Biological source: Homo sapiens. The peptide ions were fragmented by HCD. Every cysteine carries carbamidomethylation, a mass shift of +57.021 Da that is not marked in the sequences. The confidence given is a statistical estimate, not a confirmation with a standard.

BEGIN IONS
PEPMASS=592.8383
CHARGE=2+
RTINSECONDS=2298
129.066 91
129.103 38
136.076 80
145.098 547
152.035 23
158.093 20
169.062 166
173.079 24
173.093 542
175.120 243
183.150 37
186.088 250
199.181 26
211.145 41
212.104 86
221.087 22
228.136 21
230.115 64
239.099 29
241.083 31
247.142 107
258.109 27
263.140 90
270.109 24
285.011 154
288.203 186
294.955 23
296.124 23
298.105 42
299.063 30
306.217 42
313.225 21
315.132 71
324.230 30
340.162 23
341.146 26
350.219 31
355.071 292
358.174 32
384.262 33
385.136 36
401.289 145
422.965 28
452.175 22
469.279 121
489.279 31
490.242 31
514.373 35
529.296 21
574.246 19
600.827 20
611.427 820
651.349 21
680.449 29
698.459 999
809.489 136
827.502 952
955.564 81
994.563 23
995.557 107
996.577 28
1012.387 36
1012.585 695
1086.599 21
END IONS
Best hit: TAGQESPIILR, 0.99
Theoretical neutral mass: 1183.6561 Da; Backbone bonds with an ion: 9 of 10; Protein: E3 ubiquitin-protein ligase UBR5 (UBR5, O95071); Position in protein: 803-813; Taxon: Homo sapiens; Measured neutral mass: 1183.662 Da
Marked peaks:
ion	m/z
AG internal	129.07
a2+	145.10
y1-NH3+	158.09
b2+	173.09
y1+	175.12
PI-CO internal	183.15
GQ internal	186.09
PI internal	211.15
b3-H2O+	212.10
b3+	230.12
QE internal	258.11
y2+	288.20
y5++	306.22
GQE internal	315.13
PII internal	324.23
b4-H2O+	340.16
b4-NH3+	341.15
b4+	358.17
y3-NH3+	384.26
y3+	401.29
y8-H2O++	469.28
y4+	514.37
b6+	574.25
y5+	611.43
y6-H2O+	680.45
y6+	698.46
y7-H2O+	809.49
y7+	827.50
y8+	955.56
y9-NH3+	995.56
y9+	1012.59